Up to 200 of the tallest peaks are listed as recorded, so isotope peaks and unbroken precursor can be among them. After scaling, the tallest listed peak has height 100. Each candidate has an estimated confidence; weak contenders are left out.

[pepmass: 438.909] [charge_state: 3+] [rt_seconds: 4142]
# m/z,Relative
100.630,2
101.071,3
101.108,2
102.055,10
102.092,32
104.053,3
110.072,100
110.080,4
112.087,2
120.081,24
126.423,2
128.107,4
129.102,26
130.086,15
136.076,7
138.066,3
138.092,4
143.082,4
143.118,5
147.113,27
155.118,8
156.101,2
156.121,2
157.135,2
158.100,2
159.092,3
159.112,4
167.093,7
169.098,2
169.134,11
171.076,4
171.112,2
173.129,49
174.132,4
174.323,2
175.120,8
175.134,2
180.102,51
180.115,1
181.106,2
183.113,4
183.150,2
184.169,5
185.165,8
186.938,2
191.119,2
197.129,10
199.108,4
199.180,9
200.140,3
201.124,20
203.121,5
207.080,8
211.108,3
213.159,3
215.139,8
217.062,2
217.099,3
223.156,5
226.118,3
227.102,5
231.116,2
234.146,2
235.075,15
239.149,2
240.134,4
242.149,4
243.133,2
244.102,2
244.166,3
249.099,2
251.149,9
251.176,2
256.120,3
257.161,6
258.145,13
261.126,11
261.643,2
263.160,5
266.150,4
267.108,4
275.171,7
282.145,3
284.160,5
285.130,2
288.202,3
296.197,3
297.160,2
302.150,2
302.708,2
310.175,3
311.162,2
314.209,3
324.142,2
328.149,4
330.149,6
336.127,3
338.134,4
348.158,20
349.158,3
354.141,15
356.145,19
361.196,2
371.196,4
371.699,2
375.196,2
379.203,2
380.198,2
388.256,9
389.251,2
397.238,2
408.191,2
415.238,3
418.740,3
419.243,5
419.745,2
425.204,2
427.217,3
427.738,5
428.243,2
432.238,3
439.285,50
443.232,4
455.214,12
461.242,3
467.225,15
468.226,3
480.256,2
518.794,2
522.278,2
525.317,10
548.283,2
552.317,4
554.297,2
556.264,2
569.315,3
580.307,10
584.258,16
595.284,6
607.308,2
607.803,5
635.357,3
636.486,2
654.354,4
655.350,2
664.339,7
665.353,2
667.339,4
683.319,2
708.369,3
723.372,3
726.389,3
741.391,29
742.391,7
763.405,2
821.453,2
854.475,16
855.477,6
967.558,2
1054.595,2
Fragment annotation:
147.113 y1
275.171 y2
138.092 y2++
388.256 y3
525.317 y4
263.160 y4++
654.354 y5
741.391 y6
371.196 y6++
854.475 y7
427.738 y7++
967.558 y8
1054.595 y9
261.126 b2
348.158 b3
461.242 b4
129.102 y1-H2O
130.086 y1-NH3
257.161 y2-H2O
258.145 y2-NH3
723.372 y6-H2O
418.740 y7-H2O++
518.794 y9-H2O++
197.129 b2-CH4SO
284.160 b3-CH4SO
330.149 b3-H2O
443.232 b4-H2O
296.197 int(SLI-H2O)
314.209 int(SLI)
354.141 int(SEH)
467.225 int(ISEH)
101.071 immonium Q
101.108 immonium K
102.055 immonium E
104.053 immonium M
110.072 immonium H
349.158 b3 M+1
371.699 y6++ M+1
428.243 y7++ M+1
468.226 int(ISEH) M+1
742.391 y6 M+1
855.477 y7 M+1
Assignment: IM[+15.9949]SLISEHLQK (prob. 0.99)
Modifications: oxidation on M2
Elemental formula: C57H99N15O18S
Observed mass: 1313.705 Da

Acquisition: The study covers Caenorhabditis elegans and Homo sapiens. The peptides result from digestion with trypsin. Instrument: Q Exactive HF (fragmentation by HCD).